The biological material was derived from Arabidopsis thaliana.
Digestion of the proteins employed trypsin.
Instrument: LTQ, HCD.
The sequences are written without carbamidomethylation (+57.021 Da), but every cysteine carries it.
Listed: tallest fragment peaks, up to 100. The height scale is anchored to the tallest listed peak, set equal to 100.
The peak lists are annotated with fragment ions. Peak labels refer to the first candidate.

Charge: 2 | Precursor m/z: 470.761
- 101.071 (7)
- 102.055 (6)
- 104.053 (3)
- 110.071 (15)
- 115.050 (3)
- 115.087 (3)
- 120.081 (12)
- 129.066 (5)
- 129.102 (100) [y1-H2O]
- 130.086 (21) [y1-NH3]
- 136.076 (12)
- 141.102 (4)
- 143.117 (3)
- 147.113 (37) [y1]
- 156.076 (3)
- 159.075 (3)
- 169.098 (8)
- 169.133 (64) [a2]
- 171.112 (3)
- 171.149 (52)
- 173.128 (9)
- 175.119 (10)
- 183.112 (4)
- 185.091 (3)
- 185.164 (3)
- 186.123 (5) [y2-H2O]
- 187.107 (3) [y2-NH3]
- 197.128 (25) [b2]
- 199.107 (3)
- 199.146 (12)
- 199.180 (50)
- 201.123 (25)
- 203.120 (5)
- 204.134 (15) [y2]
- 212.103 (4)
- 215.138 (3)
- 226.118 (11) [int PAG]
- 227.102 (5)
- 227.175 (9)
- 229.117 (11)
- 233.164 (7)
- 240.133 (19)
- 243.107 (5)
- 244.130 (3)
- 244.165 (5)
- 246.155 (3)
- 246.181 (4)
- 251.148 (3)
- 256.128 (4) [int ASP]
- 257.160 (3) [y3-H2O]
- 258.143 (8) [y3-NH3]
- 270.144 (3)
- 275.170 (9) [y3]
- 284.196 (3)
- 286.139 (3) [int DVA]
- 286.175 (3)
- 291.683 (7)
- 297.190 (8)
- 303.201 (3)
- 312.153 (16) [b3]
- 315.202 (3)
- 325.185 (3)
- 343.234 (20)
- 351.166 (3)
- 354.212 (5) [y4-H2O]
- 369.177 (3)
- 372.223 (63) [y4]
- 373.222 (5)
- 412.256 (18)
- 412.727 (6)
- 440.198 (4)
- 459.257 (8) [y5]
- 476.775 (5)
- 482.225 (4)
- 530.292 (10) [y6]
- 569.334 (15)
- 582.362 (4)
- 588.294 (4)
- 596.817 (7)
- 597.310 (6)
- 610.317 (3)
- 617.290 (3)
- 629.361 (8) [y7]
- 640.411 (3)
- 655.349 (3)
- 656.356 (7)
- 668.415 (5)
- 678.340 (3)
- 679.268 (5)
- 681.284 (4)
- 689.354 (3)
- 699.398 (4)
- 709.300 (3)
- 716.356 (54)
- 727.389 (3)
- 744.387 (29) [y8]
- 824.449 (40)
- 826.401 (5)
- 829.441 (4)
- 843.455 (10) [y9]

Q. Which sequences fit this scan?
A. PVDVASPAGK
Estimated confidence: firm
Competing matches: none found

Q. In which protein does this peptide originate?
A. Cinnamoyl-CoA reductase 1 (CCR1, Q9S9N9), residues 2 to 11; it is shared, with other genes numbering 2.

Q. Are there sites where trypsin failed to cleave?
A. Zero missed sites.

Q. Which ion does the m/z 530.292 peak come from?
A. You are looking at y6 at m/z 530.292, which corresponds to the last 6 residues (ASPAGK), charge 1+.

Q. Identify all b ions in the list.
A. b2 and b3.